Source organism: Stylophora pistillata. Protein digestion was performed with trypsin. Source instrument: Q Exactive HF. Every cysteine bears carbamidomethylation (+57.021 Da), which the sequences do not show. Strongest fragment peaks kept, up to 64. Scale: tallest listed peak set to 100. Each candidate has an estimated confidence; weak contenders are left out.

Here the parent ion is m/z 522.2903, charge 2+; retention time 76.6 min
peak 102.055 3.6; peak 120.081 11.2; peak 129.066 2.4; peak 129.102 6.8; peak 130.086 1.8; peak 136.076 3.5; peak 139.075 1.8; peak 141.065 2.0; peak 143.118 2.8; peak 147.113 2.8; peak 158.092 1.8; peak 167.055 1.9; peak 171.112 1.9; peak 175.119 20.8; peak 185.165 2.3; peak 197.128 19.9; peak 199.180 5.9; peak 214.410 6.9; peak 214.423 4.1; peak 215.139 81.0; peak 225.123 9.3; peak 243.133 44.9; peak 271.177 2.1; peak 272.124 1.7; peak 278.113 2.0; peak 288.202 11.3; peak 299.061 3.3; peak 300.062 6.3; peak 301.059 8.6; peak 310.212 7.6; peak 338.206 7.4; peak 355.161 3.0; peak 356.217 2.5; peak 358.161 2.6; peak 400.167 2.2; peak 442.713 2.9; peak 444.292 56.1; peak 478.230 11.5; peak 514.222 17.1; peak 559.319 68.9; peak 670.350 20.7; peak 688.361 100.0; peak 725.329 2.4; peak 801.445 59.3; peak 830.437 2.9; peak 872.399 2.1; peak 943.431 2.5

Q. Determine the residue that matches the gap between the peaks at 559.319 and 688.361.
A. The separation is 129.042, consistent with glutamate (E) at residue mass 129.043.

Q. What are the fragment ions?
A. 102.06 -> a1, 158.09 -> y1-NH3, 175.12 -> y1, 215.14 -> a2, 225.12 -> b2-H2O, 243.13 -> b2, 271.18 -> y2-NH3, 272.12 -> int. DGV, 288.20 -> y2, 338.21 -> b3-H2O, 356.22 -> b3, 358.16 -> int. IED, 444.29 -> y4, 559.32 -> y5, 670.35 -> y6-H2O, 688.36 -> y6, 801.45 -> y7

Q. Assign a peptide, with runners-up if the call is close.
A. ELIEDGVIR
Confidence in the match: almost certain, 99%

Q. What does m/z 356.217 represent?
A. The peak at m/z 356.217 comes from b3, that is, the first 3 residues (ELI), charge 1+.

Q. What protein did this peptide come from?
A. Vitellogenin (AWC38_SpisGene2954, A0A2B4SSW5), residues 632 to 640 (other genes whose proteins hold it: 1).